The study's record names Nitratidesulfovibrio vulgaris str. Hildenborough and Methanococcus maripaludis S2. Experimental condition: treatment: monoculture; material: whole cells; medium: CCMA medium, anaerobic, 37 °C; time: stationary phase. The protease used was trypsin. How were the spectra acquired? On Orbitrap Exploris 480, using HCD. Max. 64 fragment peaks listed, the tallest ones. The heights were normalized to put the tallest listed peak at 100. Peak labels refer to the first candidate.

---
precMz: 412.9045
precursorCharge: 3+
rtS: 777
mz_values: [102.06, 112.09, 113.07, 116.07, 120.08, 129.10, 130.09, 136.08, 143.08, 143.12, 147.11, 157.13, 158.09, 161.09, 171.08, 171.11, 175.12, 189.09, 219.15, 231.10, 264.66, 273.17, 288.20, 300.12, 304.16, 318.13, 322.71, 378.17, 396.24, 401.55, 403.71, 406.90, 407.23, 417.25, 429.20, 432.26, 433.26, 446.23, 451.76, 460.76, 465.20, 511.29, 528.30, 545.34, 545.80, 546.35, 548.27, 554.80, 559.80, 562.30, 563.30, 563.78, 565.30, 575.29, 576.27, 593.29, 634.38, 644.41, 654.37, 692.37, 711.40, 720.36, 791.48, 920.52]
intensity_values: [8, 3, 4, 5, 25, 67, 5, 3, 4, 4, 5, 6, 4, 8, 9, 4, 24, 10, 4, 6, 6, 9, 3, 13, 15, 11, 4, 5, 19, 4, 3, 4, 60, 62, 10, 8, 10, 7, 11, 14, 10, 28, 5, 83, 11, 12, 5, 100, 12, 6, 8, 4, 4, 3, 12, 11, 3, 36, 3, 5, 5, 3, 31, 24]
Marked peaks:
102.06,immonium E
112.09,immonium R-NH3
120.08,immonium F
158.09,y1-NH3
161.09,int ST-CO
171.08,int ST-H2O
175.12,y1
189.09,int ST
231.10,int TE
264.66,y4-NH3++
273.17,y4++
300.12,int STE-H2O
304.16,y2
318.13,int STE
322.71,y5++
378.17,int TEF
396.24,y6++
406.90,precursor-H2O+++
407.23,precursor-NH3+++
417.25,y3
429.20,b4-NH3
446.23,b4
451.76,y7-H2O++
460.76,y7++
465.20,int STEF
511.29,y8++
545.34,y4
545.80,y9-H2O++
554.80,y9++
565.30,a5
576.27,b5-NH3
593.29,b5
644.41,y5
692.37,b6
791.48,y6
920.52,y7
Suggested sequence: KSTEFVKLER (confidence 0.99)
Formula: C55H93N15O17; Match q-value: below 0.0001; From protein: Adenylosuccinate lyase (purB, Q6LYM0)